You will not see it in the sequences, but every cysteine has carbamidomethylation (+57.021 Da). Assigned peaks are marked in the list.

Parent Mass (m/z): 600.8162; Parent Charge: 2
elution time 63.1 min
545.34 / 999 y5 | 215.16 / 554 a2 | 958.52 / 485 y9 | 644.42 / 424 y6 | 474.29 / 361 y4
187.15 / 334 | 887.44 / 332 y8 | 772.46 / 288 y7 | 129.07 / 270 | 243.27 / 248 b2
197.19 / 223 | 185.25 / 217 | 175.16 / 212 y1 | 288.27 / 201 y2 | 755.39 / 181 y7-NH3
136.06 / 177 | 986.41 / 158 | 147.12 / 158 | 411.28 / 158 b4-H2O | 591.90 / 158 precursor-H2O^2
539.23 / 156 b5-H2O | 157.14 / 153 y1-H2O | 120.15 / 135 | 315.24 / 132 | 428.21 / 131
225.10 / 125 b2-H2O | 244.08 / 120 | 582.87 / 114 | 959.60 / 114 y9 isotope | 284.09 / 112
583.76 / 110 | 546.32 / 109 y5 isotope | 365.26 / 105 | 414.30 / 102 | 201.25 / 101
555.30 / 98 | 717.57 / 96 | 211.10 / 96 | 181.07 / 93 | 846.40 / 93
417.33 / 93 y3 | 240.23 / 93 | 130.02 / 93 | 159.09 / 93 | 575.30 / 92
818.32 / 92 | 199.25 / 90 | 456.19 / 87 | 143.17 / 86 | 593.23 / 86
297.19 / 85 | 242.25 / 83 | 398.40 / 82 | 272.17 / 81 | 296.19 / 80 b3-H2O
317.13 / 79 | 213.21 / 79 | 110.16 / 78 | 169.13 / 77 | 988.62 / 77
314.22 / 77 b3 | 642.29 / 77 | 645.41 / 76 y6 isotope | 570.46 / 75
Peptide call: ELADQVAGELR (99%)
Formula: C50H85N15O19
Precursor mass error: +2.7 ppm
Share of listed intensity explained: 53%
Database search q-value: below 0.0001

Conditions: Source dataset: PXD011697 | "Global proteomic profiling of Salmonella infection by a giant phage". The sample was taken from Salmonella phage SPN3US. Experimental condition: material: cells; medium: M9CA medium with glucose. enzyme=trypsin. For these measurements the instrument was Orbitrap Fusion Lumos. Low-resolution MS/MS; allow 0.5 m/z on fragment masses.